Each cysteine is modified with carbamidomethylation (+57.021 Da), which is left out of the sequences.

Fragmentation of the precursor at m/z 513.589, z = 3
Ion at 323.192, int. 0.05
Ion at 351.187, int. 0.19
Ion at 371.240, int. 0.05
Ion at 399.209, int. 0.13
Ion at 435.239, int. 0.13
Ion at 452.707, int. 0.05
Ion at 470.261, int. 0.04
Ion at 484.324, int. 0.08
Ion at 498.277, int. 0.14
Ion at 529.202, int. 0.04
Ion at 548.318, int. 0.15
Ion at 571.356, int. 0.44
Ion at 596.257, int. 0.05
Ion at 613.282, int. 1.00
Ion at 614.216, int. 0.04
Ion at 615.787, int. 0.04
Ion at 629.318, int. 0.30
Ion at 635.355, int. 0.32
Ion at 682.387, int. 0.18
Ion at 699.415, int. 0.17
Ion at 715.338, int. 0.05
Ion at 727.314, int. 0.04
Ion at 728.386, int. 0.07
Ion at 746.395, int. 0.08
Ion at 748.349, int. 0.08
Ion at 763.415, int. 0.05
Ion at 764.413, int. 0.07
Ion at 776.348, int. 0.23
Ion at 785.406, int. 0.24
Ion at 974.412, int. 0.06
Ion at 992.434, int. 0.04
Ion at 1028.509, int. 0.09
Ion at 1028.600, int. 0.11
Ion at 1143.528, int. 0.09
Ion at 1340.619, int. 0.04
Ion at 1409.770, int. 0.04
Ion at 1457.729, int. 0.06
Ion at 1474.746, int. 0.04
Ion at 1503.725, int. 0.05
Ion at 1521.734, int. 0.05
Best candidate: RGHFDYQSLLM(+15.99)R
Posterior probability: 99%
PTMs: oxidation on M11 | Calculated mass: 1537.7460 Da | Matched intensity: 61% | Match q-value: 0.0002 | Protein match: Ubiquitin-conjugating enzyme E2 Z (Ube2z, Q3UE37) | Position in protein: 307-318 | Precursor neutral mass: 1537.745 Da
Ion assignments:
435.239 → y3 +LM(+15.99)R
548.318 → y4 +L
635.355 → y5 +S
763.415 → y6 +Q
351.187 → b3 +RGH
613.282 → b5 +FD
776.348 → b6 +Y
452.707 → b7^2 +Q
371.240 → y3-CH4SO
484.324 → y4-CH4SO
571.356 → y5-CH4SO
699.415 → y6-CH4SO
746.395 → y6-NH3
596.257 → b5-NH3
974.412 → b8-NH3
323.192 → a3
748.349 → a6

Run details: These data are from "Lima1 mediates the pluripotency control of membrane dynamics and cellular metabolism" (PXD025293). Species sampled: Mus musculus. Conditions of this sample: treatment: proximity-dependent biotinylation of Lima1 interactors; extract: anti-biotin antibody enrichment of biotinylated peptides. The protease here was trypsin. Data were collected on timsTOF Pro. Charge deconvolution was applied to those fragments whose charge was readable.